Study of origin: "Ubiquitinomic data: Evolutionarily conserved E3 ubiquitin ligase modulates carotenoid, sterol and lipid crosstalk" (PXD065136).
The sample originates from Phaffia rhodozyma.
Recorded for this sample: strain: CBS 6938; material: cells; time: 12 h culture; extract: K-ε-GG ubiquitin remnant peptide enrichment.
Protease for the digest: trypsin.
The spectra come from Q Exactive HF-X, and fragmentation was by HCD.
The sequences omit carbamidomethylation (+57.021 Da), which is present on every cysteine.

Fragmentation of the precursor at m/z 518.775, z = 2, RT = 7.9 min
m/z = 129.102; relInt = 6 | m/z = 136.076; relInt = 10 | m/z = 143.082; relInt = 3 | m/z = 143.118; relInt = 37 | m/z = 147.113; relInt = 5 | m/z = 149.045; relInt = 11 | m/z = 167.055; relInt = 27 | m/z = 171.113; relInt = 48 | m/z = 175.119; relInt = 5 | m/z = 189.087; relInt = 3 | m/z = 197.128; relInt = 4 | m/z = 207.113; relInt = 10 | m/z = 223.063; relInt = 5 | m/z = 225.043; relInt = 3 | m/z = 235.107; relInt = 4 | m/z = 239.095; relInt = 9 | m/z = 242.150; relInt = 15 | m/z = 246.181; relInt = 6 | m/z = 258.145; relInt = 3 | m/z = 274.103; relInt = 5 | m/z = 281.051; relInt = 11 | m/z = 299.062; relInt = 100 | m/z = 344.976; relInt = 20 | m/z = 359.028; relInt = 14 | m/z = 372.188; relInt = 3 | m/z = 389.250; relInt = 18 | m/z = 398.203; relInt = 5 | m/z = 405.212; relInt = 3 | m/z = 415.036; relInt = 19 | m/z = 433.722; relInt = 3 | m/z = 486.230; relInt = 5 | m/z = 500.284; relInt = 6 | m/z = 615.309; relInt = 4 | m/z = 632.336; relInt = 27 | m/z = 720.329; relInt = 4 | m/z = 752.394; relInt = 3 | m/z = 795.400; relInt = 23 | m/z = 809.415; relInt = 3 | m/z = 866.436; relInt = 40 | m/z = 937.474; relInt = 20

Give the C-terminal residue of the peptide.
K (lysine).

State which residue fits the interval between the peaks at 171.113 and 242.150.
That is a gap of 71.037, so it matches alanine (A) (residue mass 71.037).

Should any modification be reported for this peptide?
Yes, it carries a diglycine remnant of ubiquitin on K7.

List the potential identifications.
VAAYNEK(+114.04)K (near certain, 99%)

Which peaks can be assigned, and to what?
b(2) 171.113
y(6) 866.436
a(2) 143.118
y(4) 632.336
y(5) 795.400
y(7) 937.474
y(2) 389.250
b(3) 242.150
internal AY-CO 207.113
immonium Y 136.076
y(1)-H2O 129.102
y(3)-H2O 500.284
internal NEK(+114.04) 486.230
y(5)²⁺ 398.203
y(1) 147.113
y(4)-NH3 615.309
internal AY 235.107
internal EK(+114.04) 372.188
b(4) 405.212
y(6)²⁺ 433.722
internal AA 143.082